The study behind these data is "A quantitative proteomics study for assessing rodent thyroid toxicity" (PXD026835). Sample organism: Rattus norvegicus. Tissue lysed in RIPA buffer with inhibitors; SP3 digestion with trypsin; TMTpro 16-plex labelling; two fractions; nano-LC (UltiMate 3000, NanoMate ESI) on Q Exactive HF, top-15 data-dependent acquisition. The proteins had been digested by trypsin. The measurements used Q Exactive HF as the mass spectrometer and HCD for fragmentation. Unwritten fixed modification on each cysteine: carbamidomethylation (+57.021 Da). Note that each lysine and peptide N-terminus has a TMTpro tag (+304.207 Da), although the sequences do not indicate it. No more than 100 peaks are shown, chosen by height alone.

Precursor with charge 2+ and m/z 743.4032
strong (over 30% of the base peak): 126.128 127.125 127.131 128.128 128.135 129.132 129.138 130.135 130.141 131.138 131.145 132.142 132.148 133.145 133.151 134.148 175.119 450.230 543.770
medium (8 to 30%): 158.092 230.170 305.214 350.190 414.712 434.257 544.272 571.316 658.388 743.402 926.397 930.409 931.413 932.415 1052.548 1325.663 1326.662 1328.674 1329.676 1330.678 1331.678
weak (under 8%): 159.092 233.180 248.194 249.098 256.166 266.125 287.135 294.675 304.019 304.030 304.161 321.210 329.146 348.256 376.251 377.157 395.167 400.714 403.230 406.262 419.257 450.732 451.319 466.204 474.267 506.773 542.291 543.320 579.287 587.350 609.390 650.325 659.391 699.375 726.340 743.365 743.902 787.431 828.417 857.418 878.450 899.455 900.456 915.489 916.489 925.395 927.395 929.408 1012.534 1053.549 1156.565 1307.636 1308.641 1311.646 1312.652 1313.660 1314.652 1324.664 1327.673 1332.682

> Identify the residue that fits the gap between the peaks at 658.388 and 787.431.
Delta = 129.043; match: glutamate (E) (residue mass 129.043).

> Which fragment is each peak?
128.14: reporter ion, 129.13: reporter ion, 130.14: reporter ion, 130.14: reporter ion, 128.13: reporter ion, 129.14: reporter ion, 132.15: reporter ion, 134.15: reporter ion, 133.15: reporter ion, 131.14: reporter ion, 127.13: reporter ion, 133.15: reporter ion, 126.13: reporter ion, 132.14: reporter ion, 175.12: y1, 131.15: reporter ion, 127.13: reporter ion, 450.23: b5++, 1052.55: y9, 658.39: y6, 434.26: b1, 743.40: p++, 571.32: b2, 305.21: intact tag, 158.09: y1-NH3, 915.49: y8, 506.77: b6++, 743.90: p++ isotope, 1053.55: y9 isotope, 787.43: y7, 474.27: y4, 899.46: b5, 828.42: b4, 406.26: a1, 450.73: b5++ isotope, 466.20: internal-HQEA, 304.16: y2, 395.17: internal-HQE, 543.32: a2, 287.14: y2-NH3, 1012.53: b6, 659.39: y6 isotope, 699.38: b3, 403.23: y3, 542.29: b7++, 587.35: y5, 377.16: internal-HQE-H2O, 329.15: internal-QEA, 900.46: b5 isotope, 916.49: y8 isotope, 256.17: internal-ALA

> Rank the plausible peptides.
EHQEALAVER [0.99]